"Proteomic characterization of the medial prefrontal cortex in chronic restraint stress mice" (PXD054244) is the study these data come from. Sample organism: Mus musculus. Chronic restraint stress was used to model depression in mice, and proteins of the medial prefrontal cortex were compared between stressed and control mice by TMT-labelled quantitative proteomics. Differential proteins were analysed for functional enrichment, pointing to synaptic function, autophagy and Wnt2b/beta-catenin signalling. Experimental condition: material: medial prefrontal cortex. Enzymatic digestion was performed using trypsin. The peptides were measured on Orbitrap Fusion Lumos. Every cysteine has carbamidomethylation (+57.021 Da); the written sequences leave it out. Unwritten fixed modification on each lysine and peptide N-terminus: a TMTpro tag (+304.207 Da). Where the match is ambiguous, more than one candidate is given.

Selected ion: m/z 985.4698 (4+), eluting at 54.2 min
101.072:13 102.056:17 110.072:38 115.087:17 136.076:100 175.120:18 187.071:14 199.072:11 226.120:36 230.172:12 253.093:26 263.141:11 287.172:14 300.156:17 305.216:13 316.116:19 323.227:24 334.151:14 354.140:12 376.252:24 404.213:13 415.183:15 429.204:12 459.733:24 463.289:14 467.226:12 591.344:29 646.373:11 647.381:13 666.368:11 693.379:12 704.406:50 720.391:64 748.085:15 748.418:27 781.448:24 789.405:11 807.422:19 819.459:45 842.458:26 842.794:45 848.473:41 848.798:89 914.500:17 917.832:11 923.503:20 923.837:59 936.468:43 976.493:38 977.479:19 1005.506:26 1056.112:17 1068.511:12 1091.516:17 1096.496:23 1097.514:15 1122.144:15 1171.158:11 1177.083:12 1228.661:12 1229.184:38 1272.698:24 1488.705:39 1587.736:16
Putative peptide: ASQESECYVIDAEVLTHDVPYHDYFYTINR
Confidence in the match: 0.90
Calculated mass: 3937.8430 Da; Protein match: Protein Aster-B (Gramd1b, Q80TI0); Species: Mus musculus; Observed mass: 3937.850 Da
Explained peaks: 175.120 = y1, 666.368 = y5, 976.493 = y7, 1091.516 = y8, 1488.705 = y11, 1587.736 = y12, 1177.083 = y19++, 376.252 = b1, 463.289 = b2, 591.344 = b3, 720.391 = b4, 807.422 = b5, 936.468 = b6, 1096.496 = b7, 1068.511 = y17-NH3++, 789.405 = b5-H2O, 300.156 = int. IDA, 316.116 = int. DAE, 354.140 = int. THD, 415.183 = int. DAEV, 429.204 = int. IDAE, 467.226 = int. LTHD, 101.072 = imm Q, 102.056 = imm E, 110.072 = imm H, 136.076 = imm Y, 305.216 = intact tag